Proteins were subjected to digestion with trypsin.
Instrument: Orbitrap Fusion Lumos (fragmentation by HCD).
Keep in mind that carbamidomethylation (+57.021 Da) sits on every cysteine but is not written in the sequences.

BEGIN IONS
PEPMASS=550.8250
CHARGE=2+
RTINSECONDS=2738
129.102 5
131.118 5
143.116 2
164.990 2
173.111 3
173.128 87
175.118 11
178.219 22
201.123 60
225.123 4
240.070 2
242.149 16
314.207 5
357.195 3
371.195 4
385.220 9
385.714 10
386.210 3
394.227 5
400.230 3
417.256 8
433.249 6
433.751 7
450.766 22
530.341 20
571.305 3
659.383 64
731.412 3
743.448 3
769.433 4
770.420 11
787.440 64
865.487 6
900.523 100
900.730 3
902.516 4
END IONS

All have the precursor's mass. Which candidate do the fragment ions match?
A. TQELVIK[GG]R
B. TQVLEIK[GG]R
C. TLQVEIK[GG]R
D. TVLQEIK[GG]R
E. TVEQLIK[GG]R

Answer: D
Compare the matched b and y ions: 4 for A, 5 for B, 5 for C, 11 for D and 7 for E.

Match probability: 99%
Peak annotations: {"a2": 173.13, "y1": 175.12, "b2": 201.12, "LQ internal": 242.15, "b3": 314.21, "LQE internal": 371.20, "y5-H2O^2": 385.22, "y5-NH3^2": 385.71, "y5^2": 394.23, "y2-NH3": 400.23, "y2": 417.26, "y6^2": 450.77, "y3": 530.34, "b5": 571.31, "y4": 659.38, "y5-H2O": 769.43, "y5-NH3": 770.42, "y5": 787.44, "y6": 900.52}